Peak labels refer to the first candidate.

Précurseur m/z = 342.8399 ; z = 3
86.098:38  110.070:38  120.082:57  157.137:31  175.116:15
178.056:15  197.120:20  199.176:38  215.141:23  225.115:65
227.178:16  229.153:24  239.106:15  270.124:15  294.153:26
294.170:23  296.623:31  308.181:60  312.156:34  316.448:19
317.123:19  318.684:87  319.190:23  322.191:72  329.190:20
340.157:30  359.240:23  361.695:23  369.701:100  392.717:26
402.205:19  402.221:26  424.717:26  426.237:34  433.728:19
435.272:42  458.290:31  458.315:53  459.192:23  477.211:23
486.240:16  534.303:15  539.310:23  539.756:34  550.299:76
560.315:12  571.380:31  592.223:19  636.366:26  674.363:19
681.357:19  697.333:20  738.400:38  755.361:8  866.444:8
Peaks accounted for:
mz,ion
550.299,y4
120.082,imm. F
435.272,y3
86.098,imm. L/I
459.192,b4-H2O
477.211,b4
175.116,y1
Putative IDs:
1. NSQFDFLR (prob. 85%)
Modified residues: none | Chemical formula: C46H67N13O14 | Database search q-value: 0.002 | Source protein: Splicing factor, suppressor of white-apricot homolog (SFSWAP, Q12872) | Residues: 237-244 | Organism: Homo sapiens | Precursor neutral mass: 1025.498 Da

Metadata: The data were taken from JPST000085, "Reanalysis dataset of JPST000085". This one is from Homo sapiens. Recorded for this sample: strain: 585A1 induced pluripotent stem cell line; material: cells. Digest: trypsin. For these measurements the instrument was TripleTOF 5600.